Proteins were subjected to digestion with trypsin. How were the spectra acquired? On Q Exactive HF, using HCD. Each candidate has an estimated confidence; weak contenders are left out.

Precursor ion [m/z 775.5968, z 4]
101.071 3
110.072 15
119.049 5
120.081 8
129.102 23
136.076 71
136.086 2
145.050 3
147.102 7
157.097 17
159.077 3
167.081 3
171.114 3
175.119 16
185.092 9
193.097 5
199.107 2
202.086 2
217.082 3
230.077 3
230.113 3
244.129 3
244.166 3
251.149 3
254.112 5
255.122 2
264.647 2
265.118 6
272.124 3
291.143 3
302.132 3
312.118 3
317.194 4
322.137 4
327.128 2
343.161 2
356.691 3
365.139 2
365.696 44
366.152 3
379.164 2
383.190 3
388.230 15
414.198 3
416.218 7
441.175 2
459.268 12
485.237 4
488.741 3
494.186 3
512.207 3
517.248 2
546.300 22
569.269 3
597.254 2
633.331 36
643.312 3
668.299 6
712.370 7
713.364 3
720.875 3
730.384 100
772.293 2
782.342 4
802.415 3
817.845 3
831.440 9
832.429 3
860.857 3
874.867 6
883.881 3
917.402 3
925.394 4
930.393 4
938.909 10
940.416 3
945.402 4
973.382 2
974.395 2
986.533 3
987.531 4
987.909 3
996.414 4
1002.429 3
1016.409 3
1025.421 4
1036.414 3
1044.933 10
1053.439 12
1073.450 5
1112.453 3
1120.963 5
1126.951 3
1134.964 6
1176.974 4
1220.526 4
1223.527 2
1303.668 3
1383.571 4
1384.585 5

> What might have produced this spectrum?
  GVSESHANYGAFYHNNQN[+0.9840]GGYTPSSAAAAR (prob. 95%)

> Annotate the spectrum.
101.07 [imm. Q], 110.07 [imm. H], 120.08 [imm. F], 129.10 [a2], 136.08 [imm. Y], 157.10 [b2], 159.08 [internal SA], 167.08 [internal PS-H2O], 171.11 [internal TP-CO], 175.12 [y1], 185.09 [internal PS], 199.11 [internal TP], 217.08 [internal SE], 230.08 [internal N[+0.9840]GG], 230.11 [internal SAA], 244.13 [b3], 254.11 [internal PSS-H2O], 264.65 [y6-H2O^2], 265.12 [internal YT], 272.12 [internal PSS], 317.19 [y3], 322.14 [internal GYT], 343.16 [internal PSSA], 356.69 [y8-H2O^2], 365.70 [y8^2], 366.15 [internal HNN], 379.16 [internal GGYT], 388.23 [y4], 414.20 [internal PSSAA], 416.22 [y9^2], 441.18 [internal SESH], 459.27 [y5], 485.24 [internal PSSAAA], 488.74 [y10-H2O^2], 517.25 [y11-H2O^2], 546.30 [y6], 569.27 [a6], 597.25 [b6], 633.33 [y7], 668.30 [b7], 712.37 [y8-H2O], 713.36 [y8-NH3], 730.38 [y8], 782.34 [b8], 817.85 [b15^2], 831.44 [y9], 874.87 [b16^2], 930.39 [b17-NH3^2], 938.91 [b17^2], 940.42 [y18^2], 945.40 [b9], 987.91 [b18-NH3^2], 996.41 [b18^2], 1002.43 [b10], 1016.41 [b19-NH3^2], 1044.93 [b20-NH3^2], 1053.44 [b20^2], 1073.45 [b11], 1134.96 [b21^2], 1176.97 [b22-NH3^2], 1220.53 [b12], 1383.57 [b13], 1384.59 [b13 iso1]

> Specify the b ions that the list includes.
b2, b3, b6, b7, b8, b9, b10, b11, b12, b13, b15, b16, b17, b18, b20 and b21.

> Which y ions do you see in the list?
y1, y3, y4, y5, y6, y7, y8, y9 and y18.

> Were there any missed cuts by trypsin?
None.

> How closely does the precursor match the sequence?
The expected m/z is 775.5949, making the error +2.5 ppm.